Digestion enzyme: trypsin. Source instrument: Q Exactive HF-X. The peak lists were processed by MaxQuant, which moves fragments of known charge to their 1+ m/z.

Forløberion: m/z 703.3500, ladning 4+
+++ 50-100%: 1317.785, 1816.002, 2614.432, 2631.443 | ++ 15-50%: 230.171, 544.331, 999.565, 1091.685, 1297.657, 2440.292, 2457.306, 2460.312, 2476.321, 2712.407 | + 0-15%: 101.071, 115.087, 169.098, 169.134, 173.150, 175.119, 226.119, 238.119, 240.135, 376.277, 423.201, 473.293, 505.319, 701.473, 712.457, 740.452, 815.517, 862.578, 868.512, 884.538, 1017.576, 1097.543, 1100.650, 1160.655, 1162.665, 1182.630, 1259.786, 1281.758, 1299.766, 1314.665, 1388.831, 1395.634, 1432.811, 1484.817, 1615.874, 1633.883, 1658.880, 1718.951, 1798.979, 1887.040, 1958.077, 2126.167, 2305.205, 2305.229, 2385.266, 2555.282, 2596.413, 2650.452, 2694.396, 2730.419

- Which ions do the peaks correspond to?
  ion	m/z
y1	376.277
y2	505.319
y3	862.578
y5	1091.685
y7	1317.785
y8	1432.811
b2	701.473
b3	815.517
b5	1097.543
y7-H2O	1299.766
y11-H3PO4	1615.874
b4-H3PO4	884.538
b5-H3PO4	999.565
b9-H3PO4	1395.634
Q immonium	101.071
whole tag	230.171

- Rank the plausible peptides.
  [TMT6plex]-NK[TMT6plex]NS[Phospho]DGGS[Phospho]DPETQK[TMT6plex]EK[TMT6plex]
Certainty: 99%
Could also be: n/a

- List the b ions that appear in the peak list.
  b2, b3 and b5.

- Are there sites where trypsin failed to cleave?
  2 missed: after K2 and K14.